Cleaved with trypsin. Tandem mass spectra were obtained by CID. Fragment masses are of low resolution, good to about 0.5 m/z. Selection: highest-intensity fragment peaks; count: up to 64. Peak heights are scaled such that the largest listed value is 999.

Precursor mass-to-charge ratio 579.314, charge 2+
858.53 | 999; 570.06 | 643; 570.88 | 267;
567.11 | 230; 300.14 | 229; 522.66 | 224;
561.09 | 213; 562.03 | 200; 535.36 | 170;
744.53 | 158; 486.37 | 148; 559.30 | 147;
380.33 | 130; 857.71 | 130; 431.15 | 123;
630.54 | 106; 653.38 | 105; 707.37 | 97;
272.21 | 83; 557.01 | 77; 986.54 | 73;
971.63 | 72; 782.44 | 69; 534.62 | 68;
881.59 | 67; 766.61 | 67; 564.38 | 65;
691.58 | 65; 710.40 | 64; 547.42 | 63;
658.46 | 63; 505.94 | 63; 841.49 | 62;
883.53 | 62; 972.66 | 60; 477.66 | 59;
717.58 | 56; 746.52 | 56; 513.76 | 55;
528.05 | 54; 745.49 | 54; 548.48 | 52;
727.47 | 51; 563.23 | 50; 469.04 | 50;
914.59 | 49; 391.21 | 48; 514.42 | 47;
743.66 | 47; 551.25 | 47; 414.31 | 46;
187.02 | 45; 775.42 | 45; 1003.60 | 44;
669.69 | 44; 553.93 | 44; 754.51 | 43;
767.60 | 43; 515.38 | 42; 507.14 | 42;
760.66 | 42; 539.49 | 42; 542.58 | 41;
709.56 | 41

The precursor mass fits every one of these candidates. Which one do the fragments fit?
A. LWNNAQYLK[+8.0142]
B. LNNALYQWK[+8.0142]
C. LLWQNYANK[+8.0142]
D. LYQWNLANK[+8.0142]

Answer: A (LWNNAQYLK[+8.0142]). Matched b and y ion counts: 11 for A, 4 for B, 3 for C and 4 for D.

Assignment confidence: firm, 99%
Fragment annotation:
431.15,y3
559.30,y4
630.54,y5
744.53,y6
858.53,y7
522.66,y8++
300.14,b2
1003.60,b8
841.49,y7-NH3
710.40,b6-NH3
986.54,b8-NH3
272.21,a2
570.06,prec-H2O++
745.49,y6 M+1